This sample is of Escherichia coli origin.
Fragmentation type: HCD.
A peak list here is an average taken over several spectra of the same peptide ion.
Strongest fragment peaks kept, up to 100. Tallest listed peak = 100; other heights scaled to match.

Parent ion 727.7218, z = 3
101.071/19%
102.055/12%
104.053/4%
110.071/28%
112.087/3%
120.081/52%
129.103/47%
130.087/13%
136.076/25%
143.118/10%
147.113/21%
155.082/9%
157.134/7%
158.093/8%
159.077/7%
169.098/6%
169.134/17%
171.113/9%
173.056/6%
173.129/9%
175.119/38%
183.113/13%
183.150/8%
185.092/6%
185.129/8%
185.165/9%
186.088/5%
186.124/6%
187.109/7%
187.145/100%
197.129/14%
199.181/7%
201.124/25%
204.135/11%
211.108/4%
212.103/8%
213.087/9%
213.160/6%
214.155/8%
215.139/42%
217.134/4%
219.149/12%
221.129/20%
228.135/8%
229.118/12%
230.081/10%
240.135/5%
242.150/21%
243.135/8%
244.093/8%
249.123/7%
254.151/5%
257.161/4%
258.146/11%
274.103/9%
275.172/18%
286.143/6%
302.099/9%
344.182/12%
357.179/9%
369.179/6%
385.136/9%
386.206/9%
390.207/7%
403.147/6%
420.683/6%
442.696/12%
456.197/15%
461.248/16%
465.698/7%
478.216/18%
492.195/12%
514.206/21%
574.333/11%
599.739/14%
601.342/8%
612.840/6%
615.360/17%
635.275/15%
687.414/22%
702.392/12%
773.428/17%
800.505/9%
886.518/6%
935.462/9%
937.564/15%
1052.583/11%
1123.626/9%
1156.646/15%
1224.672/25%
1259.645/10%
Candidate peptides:
1. TLEVNGETITADHILIATGGR - 0.75
2. TIEVNGETITADHILIATGGR - 0.25
Marked peaks (first sequence):
ion	m/z
a2	187.145
b2	215.139
y1	175.119
imm(H)	110.071
y12	1224.672
y7	687.414
y5	461.248
y9	937.564
b2-H2O	197.129
imm(E)	102.055
b3	344.182
y6	574.333
y10	1052.583
y8	800.505
y11	1123.626
y1-NH3	158.093
y4	390.207
y12²⁺	612.840
imm(R-NH3)	112.087